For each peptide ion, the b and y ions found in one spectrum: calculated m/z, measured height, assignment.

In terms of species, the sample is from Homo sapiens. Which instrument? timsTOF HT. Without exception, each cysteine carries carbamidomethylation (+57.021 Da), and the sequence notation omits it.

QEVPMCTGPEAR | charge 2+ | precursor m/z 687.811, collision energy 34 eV
258.11:780 b2
357.18:999 b3
529.27:390 y5
790.35:251 y7
921.39:251 y8
1018.44:245 y9

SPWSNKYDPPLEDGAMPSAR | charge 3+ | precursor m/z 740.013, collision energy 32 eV
333.19:385 y3
371.17:485 b3
430.24:779 y4
489.72:405 b8^2+
538.25:849 b9^2+
561.28:589 y5
572.28:330 y11^2+
586.77:245 b10^2+
620.80:235 y12^2+
632.32:744 y6
643.31:145 b11^2+
689.34:335 y7
700.34:235 b6
707.84:250 b12^2+
765.35:954 b13^2+
793.86:345 b14^2+
804.37:285 y8
823.90:300 y15^2+
829.38:405 b15^2+
863.40:195 b7
894.90:999 b16^2+
924.43:564 y17^2+
933.41:215 y9
978.43:549 b8
1017.47:230 y18^2+
1046.49:185 y10
1075.48:295 b9
1143.55:225 y11
1240.60:150 y12

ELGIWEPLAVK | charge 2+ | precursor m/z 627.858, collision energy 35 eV
300.16:999 b3
527.36:707 y5
656.40:619 y6
842.48:327 y7
955.56:310 y8
1009.54:513 b9
1012.58:389 y9

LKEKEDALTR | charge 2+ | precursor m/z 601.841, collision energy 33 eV
371.23:864 b3
460.29:693 y4
499.32:846 b4
575.31:261 y5
628.37:360 b5
704.36:549 y6
743.39:558 b6
832.45:999 y7
961.49:351 y8